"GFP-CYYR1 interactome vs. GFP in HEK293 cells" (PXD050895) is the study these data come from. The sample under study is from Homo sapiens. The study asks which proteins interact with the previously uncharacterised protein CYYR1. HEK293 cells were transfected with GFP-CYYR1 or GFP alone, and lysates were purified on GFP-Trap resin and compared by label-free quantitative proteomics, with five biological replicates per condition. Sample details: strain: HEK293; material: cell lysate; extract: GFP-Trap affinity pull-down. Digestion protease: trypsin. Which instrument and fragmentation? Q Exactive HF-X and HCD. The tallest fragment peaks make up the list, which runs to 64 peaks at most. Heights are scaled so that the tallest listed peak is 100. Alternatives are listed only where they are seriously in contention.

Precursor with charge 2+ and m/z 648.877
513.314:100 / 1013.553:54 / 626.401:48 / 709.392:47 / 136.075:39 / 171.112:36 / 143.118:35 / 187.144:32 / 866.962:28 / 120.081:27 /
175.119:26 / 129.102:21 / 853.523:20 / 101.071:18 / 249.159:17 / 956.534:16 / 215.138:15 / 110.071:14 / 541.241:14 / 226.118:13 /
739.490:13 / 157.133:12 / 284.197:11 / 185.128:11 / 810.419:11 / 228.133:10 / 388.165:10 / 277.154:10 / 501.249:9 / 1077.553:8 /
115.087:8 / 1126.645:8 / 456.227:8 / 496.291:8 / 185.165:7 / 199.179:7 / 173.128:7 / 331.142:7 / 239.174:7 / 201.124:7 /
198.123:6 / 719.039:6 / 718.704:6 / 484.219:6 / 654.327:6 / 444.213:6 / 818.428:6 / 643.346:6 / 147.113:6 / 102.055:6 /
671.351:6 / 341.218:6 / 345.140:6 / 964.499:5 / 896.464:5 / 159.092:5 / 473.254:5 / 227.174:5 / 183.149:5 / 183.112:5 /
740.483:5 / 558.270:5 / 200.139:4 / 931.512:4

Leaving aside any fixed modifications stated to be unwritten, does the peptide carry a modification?
No.

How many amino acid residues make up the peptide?
Number of residues: 12.

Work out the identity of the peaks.
m/z 175.119: y1 +R
m/z 513.314: y4 +PLQ
m/z 626.401: y5 +I
m/z 739.490: y6 +I
m/z 853.523: y7 +N
m/z 956.534: y8 +C
m/z 1013.553: y9 +G
m/z 1126.645: y10 +L
m/z 171.112: b2 +GL
m/z 284.197: b3 +L
m/z 341.218: b4 +G
m/z 558.270: b6 +CN
m/z 671.351: b7 +I
m/z 496.291: y4-NH3
m/z 541.241: b6-NH3
m/z 654.327: b7-NH3
m/z 143.118: a2
m/z 199.179: int(LL-CO)
m/z 200.139: int(NI-CO)
m/z 227.174: int(LL)
m/z 228.133: int(NI)
m/z 331.142: int(CNI)
m/z 388.165: int(LGCN)
m/z 101.071: imm. Q

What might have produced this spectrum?
GLLGCNIIPLQR (confidence 99%)